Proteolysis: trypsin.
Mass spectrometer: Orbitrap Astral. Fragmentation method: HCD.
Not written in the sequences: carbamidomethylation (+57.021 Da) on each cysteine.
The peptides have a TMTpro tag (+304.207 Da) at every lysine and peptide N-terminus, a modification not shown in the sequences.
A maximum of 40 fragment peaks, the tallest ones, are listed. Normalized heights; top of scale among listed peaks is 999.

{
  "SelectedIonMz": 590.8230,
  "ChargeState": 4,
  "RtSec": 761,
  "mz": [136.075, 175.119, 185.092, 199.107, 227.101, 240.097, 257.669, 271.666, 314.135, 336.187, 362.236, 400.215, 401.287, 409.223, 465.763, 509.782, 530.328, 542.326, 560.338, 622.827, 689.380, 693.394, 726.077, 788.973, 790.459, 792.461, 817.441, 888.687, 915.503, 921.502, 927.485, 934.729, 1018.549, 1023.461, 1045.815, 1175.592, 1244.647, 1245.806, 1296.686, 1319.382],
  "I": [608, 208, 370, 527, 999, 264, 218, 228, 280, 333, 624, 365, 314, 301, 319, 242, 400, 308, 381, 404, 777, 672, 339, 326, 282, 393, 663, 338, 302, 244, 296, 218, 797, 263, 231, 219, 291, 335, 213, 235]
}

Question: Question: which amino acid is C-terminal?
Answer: R (arginine).

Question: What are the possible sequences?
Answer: GPTEQLVSPEPEVYEILR, probability 99%

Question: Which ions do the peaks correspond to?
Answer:
mz,ion
227.10,int(PE)
1018.55,y8
689.38,b4
693.39,y5
817.44,b5
362.24,b1
136.08,imm(Y)
199.11,int(PT)
622.83,y10(2+)
530.33,y4
792.46,y6
560.34,b3
185.09,int(SP)
401.29,y3
542.33,b3-H2O
1244.65,y10
314.14,int(SPE)
921.50,y7
509.78,y8(2+)
175.12,y1

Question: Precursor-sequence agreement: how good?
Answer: The calculated m/z comes out at 590.8222, for an error of +1.4 ppm.

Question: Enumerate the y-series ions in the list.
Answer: y1, y3, y4, y5, y6, y7, y8 and y10.

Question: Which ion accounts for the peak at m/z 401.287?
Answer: The m/z 401.287 peak is y3, meaning the last 3 residues (ILR), charge 1+.